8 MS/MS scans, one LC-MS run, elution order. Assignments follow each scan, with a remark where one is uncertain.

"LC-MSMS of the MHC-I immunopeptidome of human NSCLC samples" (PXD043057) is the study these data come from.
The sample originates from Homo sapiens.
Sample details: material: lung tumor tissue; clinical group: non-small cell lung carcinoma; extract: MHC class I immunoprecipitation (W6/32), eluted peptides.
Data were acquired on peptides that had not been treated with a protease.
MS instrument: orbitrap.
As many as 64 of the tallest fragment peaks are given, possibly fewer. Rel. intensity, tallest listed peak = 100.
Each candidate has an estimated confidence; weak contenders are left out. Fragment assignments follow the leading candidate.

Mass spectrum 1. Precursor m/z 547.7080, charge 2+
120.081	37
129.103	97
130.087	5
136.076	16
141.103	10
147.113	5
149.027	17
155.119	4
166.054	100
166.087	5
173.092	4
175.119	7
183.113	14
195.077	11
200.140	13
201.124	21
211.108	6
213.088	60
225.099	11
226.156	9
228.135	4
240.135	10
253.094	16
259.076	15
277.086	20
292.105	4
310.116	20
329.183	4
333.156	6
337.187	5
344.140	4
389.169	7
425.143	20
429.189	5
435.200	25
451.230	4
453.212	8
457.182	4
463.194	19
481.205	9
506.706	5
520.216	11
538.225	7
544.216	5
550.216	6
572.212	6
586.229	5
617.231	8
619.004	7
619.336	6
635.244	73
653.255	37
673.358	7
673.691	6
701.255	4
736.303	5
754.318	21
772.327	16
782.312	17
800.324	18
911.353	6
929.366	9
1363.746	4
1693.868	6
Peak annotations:
- 166.054: y1
- 481.205: b4
- 538.225: b5
- 653.255: b6
- 800.324: b7
- 929.366: b8
- 277.086: y2-18
- 550.216: y5-64
- 211.108: b2-18
- 463.194: b4-18
- 520.216: b5-18
- 635.244: b6-18
- 782.312: b7-18
- 911.353: b8-18
- 201.124: a2
- 453.212: a4
- 772.327: a7
- 225.099: internal-DH-28
- 253.094: internal-DH
- 310.116: internal-DHG
- 425.143: internal-DHGD
- 457.182: internal-HGDF
- 120.081: imm F
Likeliest peptide: EVDHGDFEM(ox) (almost certain, 99%)
Molecular formula: C45H63N11O19S
Error: -0.7 ppm
Protein: E3 ubiquitin-protein ligase UBR4 (UBR4, Q5T4S7)
Stretches of unproven order: E1-H4

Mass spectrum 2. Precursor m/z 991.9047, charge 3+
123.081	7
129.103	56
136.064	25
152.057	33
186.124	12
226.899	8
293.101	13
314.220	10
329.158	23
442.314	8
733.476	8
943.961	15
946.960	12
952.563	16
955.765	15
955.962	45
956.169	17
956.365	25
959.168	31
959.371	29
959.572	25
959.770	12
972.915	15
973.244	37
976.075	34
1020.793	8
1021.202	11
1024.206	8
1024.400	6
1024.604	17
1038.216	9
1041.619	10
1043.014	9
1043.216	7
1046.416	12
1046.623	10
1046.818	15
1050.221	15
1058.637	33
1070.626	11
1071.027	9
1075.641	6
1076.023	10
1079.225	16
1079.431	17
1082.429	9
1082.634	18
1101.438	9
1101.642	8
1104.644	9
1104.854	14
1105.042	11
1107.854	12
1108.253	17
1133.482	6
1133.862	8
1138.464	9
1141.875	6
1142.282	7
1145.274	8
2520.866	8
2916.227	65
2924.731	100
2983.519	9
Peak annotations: -
Likeliest peptide: not identified

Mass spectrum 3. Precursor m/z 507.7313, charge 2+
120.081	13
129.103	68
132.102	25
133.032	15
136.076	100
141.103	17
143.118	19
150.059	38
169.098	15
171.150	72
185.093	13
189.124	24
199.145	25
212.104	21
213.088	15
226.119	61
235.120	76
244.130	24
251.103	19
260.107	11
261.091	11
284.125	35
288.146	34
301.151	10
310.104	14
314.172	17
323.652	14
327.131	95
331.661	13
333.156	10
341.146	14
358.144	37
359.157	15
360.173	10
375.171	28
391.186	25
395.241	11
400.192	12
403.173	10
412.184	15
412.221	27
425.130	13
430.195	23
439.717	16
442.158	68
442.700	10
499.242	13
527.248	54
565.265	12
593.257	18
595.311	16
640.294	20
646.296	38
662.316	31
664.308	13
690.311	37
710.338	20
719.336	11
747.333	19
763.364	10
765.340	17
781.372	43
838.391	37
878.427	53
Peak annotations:
- 150.059: y1
- 375.171: y3
- 199.145: b2
- 314.172: b3
- 640.294: b6
- 260.107: y2-18
- 261.091: y2-17
- 358.144: y3-17
- 719.336: b7-18
- 171.150: a2
Likeliest peptide: VVDPNDPQM (highly likely, 90%)
Molecular formula: C42H67N11O16S
Error: -0.7 ppm
Protein: Protein mono-ADP-ribosyltransferase PARP8 (PARP8, Q8N3A8)
Stretches of unproven order: P4-D6, P7-Q8

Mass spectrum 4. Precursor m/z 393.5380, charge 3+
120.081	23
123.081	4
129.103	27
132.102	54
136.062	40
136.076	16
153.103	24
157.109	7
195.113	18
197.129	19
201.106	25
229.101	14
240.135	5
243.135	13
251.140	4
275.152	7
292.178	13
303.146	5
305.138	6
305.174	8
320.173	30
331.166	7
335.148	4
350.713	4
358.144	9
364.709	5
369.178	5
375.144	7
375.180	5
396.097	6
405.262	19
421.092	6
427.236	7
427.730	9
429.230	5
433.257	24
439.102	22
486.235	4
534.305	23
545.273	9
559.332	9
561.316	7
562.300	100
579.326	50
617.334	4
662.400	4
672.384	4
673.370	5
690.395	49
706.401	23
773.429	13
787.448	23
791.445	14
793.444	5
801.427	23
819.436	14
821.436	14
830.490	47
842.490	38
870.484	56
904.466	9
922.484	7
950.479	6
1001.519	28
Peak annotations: -
Likeliest peptide: unknown
Some peaks fit a peptide that may have been co-isolated: RYLEKPMEI [z=3] - y1 132.102, b2 320.173, b3 433.257, b4 562.300, y5 617.334, b5 690.395, b6 787.448

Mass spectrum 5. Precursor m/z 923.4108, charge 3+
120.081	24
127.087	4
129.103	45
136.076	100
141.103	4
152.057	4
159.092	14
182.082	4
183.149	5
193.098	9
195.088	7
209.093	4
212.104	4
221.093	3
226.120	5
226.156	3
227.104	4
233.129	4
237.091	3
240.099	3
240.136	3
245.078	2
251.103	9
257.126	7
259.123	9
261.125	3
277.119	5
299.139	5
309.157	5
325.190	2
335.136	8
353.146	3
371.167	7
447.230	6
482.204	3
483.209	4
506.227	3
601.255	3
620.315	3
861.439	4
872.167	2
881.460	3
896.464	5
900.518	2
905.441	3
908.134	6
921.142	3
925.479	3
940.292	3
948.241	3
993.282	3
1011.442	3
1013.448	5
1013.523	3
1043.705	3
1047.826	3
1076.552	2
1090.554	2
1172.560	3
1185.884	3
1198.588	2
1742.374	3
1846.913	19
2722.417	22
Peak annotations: -
Likeliest peptide: no peptide assigned

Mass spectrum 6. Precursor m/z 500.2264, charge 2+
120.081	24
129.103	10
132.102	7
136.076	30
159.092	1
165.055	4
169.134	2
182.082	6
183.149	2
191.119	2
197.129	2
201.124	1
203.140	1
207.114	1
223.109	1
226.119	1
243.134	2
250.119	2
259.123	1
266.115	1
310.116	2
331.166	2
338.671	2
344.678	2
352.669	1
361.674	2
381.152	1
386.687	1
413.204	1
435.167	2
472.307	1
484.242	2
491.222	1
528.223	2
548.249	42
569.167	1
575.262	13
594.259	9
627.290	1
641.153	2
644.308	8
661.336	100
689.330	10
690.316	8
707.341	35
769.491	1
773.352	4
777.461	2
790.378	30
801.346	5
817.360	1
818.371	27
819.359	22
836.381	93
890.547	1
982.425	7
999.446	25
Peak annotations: -
Likeliest peptide: no confident match

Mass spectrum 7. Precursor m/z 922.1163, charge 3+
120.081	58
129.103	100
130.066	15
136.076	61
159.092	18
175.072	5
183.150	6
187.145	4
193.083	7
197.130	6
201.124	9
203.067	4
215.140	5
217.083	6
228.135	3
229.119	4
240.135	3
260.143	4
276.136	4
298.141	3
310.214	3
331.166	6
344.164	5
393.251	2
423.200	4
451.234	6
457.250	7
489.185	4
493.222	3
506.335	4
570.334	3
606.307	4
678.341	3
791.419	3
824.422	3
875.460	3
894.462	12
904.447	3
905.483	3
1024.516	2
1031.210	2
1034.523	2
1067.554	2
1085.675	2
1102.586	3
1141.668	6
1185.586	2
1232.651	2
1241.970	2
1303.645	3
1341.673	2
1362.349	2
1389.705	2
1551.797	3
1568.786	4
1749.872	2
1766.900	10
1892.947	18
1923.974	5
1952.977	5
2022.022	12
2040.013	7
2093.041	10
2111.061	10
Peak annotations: -
Likeliest peptide: no reliable match

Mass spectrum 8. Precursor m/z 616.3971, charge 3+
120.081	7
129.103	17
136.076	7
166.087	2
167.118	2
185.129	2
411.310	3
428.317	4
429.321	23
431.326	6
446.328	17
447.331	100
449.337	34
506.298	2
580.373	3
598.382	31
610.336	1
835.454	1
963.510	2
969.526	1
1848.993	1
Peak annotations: -
Likeliest peptide: no peptide assigned